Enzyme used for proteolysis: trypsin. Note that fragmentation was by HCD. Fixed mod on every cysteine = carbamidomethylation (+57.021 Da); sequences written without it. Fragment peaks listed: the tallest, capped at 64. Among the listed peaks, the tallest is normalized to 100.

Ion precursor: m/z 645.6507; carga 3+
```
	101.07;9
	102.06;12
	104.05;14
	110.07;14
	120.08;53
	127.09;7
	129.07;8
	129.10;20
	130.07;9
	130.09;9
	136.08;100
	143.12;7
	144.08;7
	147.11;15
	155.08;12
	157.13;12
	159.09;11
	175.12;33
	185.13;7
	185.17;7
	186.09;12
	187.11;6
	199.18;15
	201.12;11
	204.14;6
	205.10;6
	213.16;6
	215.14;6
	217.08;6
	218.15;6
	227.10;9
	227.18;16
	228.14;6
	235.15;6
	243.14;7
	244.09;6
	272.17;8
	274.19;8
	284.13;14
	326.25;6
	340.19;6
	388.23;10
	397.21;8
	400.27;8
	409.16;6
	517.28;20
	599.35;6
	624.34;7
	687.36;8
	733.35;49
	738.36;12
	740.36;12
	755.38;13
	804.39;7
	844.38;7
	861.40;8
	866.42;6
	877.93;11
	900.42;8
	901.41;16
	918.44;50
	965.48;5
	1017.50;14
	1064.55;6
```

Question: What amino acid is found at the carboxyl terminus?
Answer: The residue is arginine (R).

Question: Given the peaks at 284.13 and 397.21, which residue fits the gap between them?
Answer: Peak-to-peak difference 113.08; matches leucine or isoleucine (L/I), residue mass 113.08.

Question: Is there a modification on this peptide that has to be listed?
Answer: No, none.

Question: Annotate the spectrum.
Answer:
136.08	Y immonium
918.44	b8
733.35	y6
175.12	y1
517.28	y4
901.41	b8-NH3
227.18	int. LI
199.18	int. LI-CO
104.05	M immonium
284.13	b3
1017.50	b9
755.38	b7
155.08	b2
102.06	E immonium
738.36	b7-NH3
186.09	int. GQ
388.23	y3
101.07	Q immonium
227.10	int. PE
900.42	b8-H2O
397.21	b4
861.40	y7
274.19	y2
127.09	a2
624.34	b6
844.38	y7-NH3
243.14	int. EL
217.08	int. SE
340.19	int. PEL
409.16	int. NMY
228.14	int. IN
244.09	int. EN
215.14	int. EL-CO

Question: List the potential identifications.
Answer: GPELINMYVGQSEENVR
Chance of being right: 99%

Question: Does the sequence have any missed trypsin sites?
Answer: No missed sites.

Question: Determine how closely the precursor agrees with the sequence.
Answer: Calc. m/z 645.6474, error +5.1 ppm.